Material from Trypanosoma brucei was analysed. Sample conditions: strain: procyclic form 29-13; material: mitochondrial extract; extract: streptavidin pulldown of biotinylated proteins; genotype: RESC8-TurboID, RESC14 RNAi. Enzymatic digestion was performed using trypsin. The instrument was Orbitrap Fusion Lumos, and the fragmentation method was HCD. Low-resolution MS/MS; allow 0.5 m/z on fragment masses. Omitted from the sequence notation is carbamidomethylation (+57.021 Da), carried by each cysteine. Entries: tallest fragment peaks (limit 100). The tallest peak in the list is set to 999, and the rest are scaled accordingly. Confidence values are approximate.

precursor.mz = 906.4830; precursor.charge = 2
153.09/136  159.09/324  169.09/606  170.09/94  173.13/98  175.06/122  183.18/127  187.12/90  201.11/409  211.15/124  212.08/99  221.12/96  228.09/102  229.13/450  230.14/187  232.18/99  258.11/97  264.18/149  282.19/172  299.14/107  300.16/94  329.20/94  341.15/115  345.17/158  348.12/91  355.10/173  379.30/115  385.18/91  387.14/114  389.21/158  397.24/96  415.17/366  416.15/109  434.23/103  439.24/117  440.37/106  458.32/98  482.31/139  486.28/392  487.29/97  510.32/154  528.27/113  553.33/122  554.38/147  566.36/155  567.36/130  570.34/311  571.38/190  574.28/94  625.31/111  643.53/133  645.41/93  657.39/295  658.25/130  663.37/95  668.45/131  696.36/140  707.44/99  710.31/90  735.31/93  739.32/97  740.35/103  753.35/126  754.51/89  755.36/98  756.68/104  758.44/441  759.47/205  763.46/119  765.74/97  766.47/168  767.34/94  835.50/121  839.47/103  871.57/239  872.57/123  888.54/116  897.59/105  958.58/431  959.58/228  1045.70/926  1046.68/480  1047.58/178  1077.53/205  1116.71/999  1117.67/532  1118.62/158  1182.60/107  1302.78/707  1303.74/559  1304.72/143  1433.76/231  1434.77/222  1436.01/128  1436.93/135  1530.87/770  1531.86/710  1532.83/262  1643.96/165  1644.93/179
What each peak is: W immonium (159.09), b2 (169.09), y1 (175.06), y2 (232.18), b3-H2O (264.18), b3 (282.19), y3 (345.17), b4 (379.30), a5 (482.31), b5 (510.32), y5-NH3 (553.33), y5 (570.34), y6 (657.39), y6 M+1 (658.25), a6 (668.45), b6 (696.36), y7 (758.44), y7 M+1 (759.47), y8 (871.57), y8 M+1 (872.57), p-H2O^2+ (897.59), y9 (958.58), y9 M+1 (959.58), y10 (1045.70), y10 M+1 (1046.68), y11 (1116.71), y11 M+1 (1117.67), y12 (1302.78), y12 M+1 (1303.74), y13 (1433.76), y13 M+1 (1434.77), y14 (1530.87), y14 M+1 (1531.86), y15 (1643.96), y15 M+1 (1644.93)
Peptide: APLPMWASSLTSPQLGR - 99%
Mods: none
Precursor mass error: +6.3 ppm
Matched intensity: 56%
Backbone bonds with an ion: 14 of 16
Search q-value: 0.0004
Organism: Trypanosoma brucei
Precursor neutral mass: 1810.951 Da